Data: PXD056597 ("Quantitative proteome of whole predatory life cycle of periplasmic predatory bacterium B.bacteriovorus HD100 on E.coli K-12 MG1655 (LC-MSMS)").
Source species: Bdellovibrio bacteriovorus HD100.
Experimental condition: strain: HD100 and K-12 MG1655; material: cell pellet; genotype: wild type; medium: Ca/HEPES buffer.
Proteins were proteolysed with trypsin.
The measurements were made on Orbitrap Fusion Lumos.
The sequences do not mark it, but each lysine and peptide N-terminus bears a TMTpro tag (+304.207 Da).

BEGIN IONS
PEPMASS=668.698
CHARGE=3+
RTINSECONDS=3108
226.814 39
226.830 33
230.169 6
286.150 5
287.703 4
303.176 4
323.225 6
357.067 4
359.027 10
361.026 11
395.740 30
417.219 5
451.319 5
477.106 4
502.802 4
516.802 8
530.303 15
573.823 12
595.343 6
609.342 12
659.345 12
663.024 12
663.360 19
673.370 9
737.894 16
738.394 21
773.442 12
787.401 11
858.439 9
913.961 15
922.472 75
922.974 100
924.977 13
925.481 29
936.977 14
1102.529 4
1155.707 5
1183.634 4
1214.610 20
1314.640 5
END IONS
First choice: IRTDLENAQELNQR (99%)
Modified residues: only the fixed ones
Molecular formula: C77[13C]7H143N25[15N]2O29
Monoisotopic mass: 2003.0721 Da
Share of listed intensity explained: 37%
Bond coverage: 9 of 13
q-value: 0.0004
Protein: Large Ala/Glu-rich protein (Bd1169, Q6MNR9)
Location: 304-317
Residues whose order the peaks leave open: I1-R2, T3-D4, L5-E6, Q13-R14
Peaks accounted for: 303.18 [y2] | 417.22 [y3] | 530.30 [y4] | 659.35 [y5] | 787.40 [y6] | 858.44 [y7] | 1214.61 [y10] | 287.70 [b2^2] | 395.74 [b4^2] | 516.80 [b6^2] | 573.82 [b7^2] | 609.34 [b8^2] | 673.37 [b9^2] | 737.89 [b10^2] | 286.15 [y2-17] | 773.44 [b4-17] | 663.02 [parent-17^3] | 663.36 [parent-17^3+i] | 738.39 [b10^2+i]